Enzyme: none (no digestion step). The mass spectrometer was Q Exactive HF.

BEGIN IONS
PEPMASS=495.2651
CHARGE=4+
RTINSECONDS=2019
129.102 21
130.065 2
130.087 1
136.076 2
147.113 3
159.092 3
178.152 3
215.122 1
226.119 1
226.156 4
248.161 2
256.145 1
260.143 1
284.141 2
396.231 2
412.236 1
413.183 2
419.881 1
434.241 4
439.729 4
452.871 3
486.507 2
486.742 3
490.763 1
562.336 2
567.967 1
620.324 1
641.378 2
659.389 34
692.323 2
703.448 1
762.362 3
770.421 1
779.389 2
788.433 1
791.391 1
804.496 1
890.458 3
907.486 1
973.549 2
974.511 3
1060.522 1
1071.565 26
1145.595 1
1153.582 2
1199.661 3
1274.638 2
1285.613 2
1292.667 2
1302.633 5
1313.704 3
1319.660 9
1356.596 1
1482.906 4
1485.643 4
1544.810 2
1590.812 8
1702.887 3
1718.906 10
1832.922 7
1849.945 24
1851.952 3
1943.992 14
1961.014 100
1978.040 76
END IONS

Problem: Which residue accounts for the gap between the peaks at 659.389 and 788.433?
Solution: A gap of 129.044 fits glutamate (E), residue mass 129.043.

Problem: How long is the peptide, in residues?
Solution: Its length is 15 residues.

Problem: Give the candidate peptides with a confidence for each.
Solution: KMKNYNKPWEPKWTK [0.99]

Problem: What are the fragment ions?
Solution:
129.102  y1-H2O
130.087  b3(3+)
136.076  immonium Y
147.113  y1
159.092  immonium W
248.161  y2
260.143  b2
412.236  int(KPW)
413.183  int(PWE)
434.241  y3
490.763  parent-H2O(4+)
562.336  y4
641.378  y5-H2O
659.389  y5
762.362  b6-NH3
770.421  y6-H2O
779.389  b6
788.433  y6
890.458  b7-NH3
907.486  b7
974.511  y7
1071.565  y8
1199.661  y9
1302.633  b10-NH3
1313.704  y10
1319.660  b10
1544.810  b12
1590.812  y12
1718.906  y13
1832.922  y14-NH3
1849.945  y14
1978.040  parent